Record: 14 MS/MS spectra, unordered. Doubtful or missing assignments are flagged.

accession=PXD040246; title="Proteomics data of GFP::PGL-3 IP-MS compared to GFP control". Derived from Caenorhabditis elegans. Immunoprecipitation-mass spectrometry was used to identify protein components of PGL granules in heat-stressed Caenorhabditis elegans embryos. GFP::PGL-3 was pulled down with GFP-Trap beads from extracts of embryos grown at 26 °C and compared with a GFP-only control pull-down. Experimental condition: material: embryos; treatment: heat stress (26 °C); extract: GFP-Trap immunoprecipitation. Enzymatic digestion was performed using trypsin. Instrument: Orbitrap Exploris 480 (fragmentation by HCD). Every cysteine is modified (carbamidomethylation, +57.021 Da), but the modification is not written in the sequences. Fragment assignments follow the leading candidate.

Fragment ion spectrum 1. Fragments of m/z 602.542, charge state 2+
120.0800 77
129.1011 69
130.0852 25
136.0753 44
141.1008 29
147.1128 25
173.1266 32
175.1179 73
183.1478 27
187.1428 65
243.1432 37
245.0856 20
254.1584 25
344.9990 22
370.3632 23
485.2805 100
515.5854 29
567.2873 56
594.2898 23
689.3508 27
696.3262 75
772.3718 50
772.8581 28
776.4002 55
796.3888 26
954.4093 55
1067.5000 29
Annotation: -
Proposed peptide: no confident match

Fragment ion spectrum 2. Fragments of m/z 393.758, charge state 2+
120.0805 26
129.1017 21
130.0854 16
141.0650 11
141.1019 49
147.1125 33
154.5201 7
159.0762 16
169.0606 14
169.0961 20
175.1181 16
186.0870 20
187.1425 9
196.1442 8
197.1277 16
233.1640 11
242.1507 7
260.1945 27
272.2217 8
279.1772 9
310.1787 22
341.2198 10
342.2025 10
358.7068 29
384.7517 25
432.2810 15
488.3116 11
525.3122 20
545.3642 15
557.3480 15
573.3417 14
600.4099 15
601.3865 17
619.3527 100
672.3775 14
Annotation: -
Proposed peptide: unidentified

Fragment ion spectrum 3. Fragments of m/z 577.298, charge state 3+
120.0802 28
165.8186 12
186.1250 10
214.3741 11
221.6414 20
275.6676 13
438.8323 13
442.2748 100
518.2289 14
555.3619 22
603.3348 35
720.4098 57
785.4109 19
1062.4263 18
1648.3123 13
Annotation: y4 442.2748; Imm-F 120.0802; y5 555.3619; y4(2+) 221.6414; b10 1062.4263; internal KG 186.1250
Proposed peptide: DPEKGDGFSELLPLGR
Match confidence: 60%
Other candidates: other [40%]

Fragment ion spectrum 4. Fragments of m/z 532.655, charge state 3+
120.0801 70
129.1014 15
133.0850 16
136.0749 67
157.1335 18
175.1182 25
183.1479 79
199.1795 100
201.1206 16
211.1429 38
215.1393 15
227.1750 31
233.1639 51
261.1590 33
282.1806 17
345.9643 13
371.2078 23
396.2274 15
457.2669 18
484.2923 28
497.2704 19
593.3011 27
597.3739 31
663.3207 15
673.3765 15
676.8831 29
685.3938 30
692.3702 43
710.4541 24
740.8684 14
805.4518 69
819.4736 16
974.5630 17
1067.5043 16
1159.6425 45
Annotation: a2 199.1795; Imm-Y 136.0749; y10 1159.6425; y5 597.3739; b2 227.1750; y12(2+) 685.3938; y12-17(2+) 676.8831; y4 484.2923; y6 710.4541; y3 371.2078; internal PIANT 497.2704; y12(3+) 457.2669; y8 974.5630; internal PIA 282.1806; y1-18 129.1014
Proposed peptide: ILPIANTYLLLSHK
Match confidence: 99%
Monoisotopic mass: 1594.9447 Da

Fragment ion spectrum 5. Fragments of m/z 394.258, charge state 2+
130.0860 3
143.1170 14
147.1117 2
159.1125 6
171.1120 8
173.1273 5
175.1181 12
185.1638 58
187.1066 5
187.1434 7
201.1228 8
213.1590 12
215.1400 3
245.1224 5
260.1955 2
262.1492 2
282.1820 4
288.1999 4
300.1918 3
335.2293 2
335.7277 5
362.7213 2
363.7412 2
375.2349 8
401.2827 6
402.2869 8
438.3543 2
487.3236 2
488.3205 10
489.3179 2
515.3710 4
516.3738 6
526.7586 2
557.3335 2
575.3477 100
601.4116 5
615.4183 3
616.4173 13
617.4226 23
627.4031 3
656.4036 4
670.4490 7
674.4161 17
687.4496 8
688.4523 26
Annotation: y5 575.3477; a2 185.1638; y6 674.4161; y1 175.1181; b2 213.1590; y4 488.3205; internal SL 201.1228; y3 375.2349; internal VS-28 159.1125; y2-17 245.1224; internal VS 187.1066; internal SL-28 173.1273; b3-18 282.1820; y6-18 656.4036; b3 300.1918; y2 262.1492; y5-18 557.3335
Proposed peptide: IVSLISR
Match confidence: 90%
Monoisotopic mass: 786.4963 Da

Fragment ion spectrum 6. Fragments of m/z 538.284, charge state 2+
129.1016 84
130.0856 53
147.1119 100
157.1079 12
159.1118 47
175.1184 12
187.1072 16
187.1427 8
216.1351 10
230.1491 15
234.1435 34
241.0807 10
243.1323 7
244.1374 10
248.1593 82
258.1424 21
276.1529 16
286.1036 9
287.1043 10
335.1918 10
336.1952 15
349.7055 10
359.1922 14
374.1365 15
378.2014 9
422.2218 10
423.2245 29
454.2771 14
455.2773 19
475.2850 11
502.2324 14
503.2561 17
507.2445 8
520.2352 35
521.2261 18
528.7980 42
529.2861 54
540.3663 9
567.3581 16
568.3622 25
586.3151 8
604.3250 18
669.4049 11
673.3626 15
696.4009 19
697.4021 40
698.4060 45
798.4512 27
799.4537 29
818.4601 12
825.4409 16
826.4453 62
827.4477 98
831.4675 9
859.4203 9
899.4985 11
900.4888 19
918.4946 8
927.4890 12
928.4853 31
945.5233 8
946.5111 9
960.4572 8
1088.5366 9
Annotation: y1 147.1119; y1-18 129.1016; parent-18(2+) 529.2861; y1-17 130.0856; y2-17 258.1424; y5 604.3250; y7 818.4601; y4 475.2850; b2-17 241.0807; y5-18 586.3151
Proposed peptide: QETIETVQK
Match confidence: 75%
Other candidates: other [25%]

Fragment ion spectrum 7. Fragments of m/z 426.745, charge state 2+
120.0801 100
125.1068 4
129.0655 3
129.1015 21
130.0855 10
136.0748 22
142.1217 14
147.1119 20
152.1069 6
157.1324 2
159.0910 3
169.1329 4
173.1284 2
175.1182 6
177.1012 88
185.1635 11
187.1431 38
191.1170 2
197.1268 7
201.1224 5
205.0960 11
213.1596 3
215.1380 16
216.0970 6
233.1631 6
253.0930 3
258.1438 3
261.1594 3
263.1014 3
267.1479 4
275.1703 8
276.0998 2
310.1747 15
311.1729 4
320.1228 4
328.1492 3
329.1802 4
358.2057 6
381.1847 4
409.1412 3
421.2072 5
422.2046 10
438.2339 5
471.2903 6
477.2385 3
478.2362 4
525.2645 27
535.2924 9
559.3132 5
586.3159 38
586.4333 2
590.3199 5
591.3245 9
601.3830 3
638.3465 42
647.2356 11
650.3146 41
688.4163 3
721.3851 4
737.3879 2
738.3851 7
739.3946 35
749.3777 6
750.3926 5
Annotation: y5 638.3465; a2 187.1431; y6 739.3946; y4 525.2645; Imm-Y 136.0748; y1-18 129.1015; y1 147.1119; b2 215.1380; y2 310.1747; y1-17 130.0855; b2-18 197.1268; y3-17 421.2072; y3 438.2339; internal LSQ 329.1802; y6-18 721.3851
Proposed peptide: LTLSQYK
Match confidence: 98%
Monoisotopic mass: 851.4753 Da

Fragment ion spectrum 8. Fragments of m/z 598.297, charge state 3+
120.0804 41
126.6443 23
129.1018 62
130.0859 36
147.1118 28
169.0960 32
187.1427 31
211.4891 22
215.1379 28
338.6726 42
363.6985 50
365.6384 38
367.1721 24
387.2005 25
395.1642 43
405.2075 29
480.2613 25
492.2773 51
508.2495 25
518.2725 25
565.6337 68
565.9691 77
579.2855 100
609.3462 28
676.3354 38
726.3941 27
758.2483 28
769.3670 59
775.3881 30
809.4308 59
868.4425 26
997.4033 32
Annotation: -
Proposed peptide: unassigned

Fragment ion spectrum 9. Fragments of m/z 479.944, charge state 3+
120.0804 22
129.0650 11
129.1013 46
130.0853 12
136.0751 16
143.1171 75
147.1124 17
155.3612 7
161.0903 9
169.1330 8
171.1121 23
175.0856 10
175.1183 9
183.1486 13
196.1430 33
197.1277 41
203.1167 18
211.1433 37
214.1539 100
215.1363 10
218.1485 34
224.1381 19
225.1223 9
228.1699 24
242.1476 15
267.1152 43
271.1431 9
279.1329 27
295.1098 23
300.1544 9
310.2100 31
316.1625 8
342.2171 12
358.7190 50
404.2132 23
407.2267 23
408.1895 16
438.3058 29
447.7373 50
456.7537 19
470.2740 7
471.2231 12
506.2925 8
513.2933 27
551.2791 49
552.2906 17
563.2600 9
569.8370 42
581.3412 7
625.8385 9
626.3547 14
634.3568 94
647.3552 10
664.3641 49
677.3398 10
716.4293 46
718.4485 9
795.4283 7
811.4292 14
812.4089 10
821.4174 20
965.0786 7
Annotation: y11(2+) 634.3568; a2 143.1171; y10(2+) 569.8370; y9(2+) 513.2933; b2 171.1121; y8(2+) 456.7537; y6(2+) 342.2171; y1 175.1183; b3 300.1544; y11-17(2+) 625.8385; internal DVVR 470.2740
Proposed peptide: AVEILNDVVRPGR
Match confidence: 90%
Monoisotopic mass: 1436.8100 Da

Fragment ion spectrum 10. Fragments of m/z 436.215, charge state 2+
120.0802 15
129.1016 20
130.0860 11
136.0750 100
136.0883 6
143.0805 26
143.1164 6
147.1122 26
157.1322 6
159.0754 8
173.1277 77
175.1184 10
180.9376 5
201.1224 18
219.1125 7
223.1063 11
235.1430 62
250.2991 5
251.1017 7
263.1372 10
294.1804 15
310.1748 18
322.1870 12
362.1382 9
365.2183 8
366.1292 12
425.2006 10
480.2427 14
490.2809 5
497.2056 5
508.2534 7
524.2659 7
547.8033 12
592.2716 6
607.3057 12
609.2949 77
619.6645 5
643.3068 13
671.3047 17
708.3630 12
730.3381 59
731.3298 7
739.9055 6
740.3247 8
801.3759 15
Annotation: Imm-Y 136.0750; a2 173.1277; y1 147.1122; y1-18 129.1016; y2 310.1748; b2 201.1224; y5 671.3047; y5-64 607.3057; y1-17 130.0860; y3 425.2006; internal M(+15.99)VD 362.1382; y4 524.2659
Proposed peptide: SIM(+15.99)VDYK
Match confidence: 90%
Monoisotopic mass: 870.4157 Da

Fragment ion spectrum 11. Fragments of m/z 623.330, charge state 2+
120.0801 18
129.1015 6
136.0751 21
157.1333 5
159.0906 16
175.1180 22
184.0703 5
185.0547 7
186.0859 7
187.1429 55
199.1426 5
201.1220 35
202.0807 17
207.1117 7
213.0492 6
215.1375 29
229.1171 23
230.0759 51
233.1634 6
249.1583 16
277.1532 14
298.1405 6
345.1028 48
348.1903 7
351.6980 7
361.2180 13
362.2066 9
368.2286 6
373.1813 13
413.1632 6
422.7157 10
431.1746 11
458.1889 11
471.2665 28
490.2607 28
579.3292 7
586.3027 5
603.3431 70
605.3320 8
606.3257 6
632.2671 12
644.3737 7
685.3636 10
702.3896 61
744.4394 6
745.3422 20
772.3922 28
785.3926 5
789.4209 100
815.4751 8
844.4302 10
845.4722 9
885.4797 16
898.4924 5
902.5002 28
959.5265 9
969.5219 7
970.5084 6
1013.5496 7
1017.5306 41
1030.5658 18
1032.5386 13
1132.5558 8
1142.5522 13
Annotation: y6 702.3896; y9 1017.5306; a2 201.1220; b2 229.1171; y1 175.1180; Imm-Y 136.0751; b4 431.1746; y6-17 685.3636; y5 605.3320; y7 815.4751; y6(2+) 351.6980; b4-18 413.1632; b3-18 298.1405
Proposed peptide: DLSDIPPIGYR
Match confidence: 85%
Other candidates: other [15%]
Monoisotopic mass: 1244.6401 Da

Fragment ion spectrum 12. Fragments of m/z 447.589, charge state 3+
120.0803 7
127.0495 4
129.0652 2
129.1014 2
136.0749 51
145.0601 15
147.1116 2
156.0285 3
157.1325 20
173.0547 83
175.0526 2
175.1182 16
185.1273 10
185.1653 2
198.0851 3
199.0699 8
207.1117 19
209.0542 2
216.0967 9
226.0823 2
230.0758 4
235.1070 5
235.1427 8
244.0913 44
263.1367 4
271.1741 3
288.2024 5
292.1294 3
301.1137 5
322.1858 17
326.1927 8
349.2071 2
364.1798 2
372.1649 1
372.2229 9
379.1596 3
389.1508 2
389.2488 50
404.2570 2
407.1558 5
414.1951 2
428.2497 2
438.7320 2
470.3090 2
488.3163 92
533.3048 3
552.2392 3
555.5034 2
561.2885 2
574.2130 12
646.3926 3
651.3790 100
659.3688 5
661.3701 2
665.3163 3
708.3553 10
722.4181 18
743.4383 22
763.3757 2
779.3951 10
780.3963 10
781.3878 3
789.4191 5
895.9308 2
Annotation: y6 743.4383; a2 157.1325; y1 175.1182; b2 185.1273; y6(2+) 372.2229; y5 646.3926; a3 271.1741; y4 533.3048; b4 414.1951; y3 404.2570
Proposed peptide: LANDAIPLETKR
Match confidence: 85%
Other candidates: other [15%]
Monoisotopic mass: 1339.7460 Da

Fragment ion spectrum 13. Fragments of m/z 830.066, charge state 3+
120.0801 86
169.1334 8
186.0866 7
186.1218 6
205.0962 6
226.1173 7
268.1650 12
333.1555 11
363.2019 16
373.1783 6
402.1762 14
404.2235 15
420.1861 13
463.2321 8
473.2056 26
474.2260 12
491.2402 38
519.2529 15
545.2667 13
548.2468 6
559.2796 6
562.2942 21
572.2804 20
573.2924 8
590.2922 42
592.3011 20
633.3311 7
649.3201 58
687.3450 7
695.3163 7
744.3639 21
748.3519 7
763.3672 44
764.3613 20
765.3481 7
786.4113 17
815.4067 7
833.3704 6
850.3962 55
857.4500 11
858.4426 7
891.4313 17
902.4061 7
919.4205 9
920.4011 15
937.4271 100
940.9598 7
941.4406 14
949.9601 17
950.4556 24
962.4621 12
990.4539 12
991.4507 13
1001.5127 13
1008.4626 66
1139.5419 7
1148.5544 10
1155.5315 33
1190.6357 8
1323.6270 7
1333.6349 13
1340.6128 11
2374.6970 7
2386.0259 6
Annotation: -
Proposed peptide: no confident match

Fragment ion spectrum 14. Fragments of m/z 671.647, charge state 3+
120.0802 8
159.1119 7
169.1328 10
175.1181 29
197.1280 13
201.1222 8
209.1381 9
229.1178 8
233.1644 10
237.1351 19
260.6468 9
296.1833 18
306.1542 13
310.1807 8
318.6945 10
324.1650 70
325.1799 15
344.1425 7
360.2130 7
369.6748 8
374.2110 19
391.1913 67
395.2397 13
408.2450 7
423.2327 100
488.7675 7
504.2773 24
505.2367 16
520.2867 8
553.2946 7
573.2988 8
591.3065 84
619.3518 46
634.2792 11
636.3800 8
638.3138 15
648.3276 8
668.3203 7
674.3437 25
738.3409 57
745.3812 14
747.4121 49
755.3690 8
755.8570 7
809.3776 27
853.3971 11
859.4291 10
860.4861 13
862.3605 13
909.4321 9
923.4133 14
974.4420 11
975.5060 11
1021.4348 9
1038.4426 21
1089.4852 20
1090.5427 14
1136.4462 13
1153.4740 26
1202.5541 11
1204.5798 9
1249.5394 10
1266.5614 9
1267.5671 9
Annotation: -
Proposed peptide: not identified